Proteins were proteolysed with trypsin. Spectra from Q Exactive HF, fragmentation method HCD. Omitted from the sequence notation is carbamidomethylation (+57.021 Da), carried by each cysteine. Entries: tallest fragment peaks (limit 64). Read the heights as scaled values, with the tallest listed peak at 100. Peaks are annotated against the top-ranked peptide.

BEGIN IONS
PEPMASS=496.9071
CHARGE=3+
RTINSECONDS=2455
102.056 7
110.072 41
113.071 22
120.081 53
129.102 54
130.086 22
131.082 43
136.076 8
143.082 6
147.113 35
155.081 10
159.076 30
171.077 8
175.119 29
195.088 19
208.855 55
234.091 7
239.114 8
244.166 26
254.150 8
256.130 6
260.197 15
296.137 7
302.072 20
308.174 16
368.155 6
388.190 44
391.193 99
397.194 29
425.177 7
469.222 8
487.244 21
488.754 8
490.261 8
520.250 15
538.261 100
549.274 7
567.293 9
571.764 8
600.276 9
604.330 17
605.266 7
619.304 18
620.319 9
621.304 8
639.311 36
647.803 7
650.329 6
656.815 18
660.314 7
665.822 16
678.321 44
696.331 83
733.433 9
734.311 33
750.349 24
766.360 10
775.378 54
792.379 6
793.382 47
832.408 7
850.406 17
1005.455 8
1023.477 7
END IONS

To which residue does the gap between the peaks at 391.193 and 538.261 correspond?
Peak-to-peak difference 147.068; matches phenylalanine (F), residue mass 147.068.

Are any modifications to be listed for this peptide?
No, there is none to report.

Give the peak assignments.
175.119 (y1 +R), 391.193 (y3 +SE), 538.261 (y4 +F), 639.311 (y5 +T), 1023.477 (y9), 665.822 (y12++ +LGH), 159.076 (b2 +GT), 567.293 (b6), 696.331 (b7 +E), 793.382 (b8 +P), 397.194 (b8++), 850.406 (b9 +G), 520.250 (y4-H2O), 621.304 (y5-H2O), 1005.455 (y9-H2O), 571.764 (y10-H2O++), 600.276 (y11-H2O++), 656.815 (y12-H2O++), 254.150 (b3-H2O), 549.274 (b6-H2O), 678.321 (b7-H2O), 775.378 (b8-H2O), 388.190 (b8-H2O++), 131.082 (a2), 244.166 (a3), 155.081 (int. PG), 195.088 (int. GH), 239.114 (int. HT), 256.130 (int. PGT), 296.137 (int. GHT), 308.174 (int. LGH), 368.155 (int. HTE), 425.177 (int. GHTE), 102.056 (immonium E), 110.072 (immonium H), 120.081 (immonium F)

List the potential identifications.
* GTLGHTEPGTFSER (prob. 99%)

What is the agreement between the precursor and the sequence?
By calculation the m/z is 496.9074, which means an error of -0.7 ppm.

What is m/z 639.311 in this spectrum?
For m/z 639.311, the assignment is y5: the last 5 residues (TFSER), charge 1+.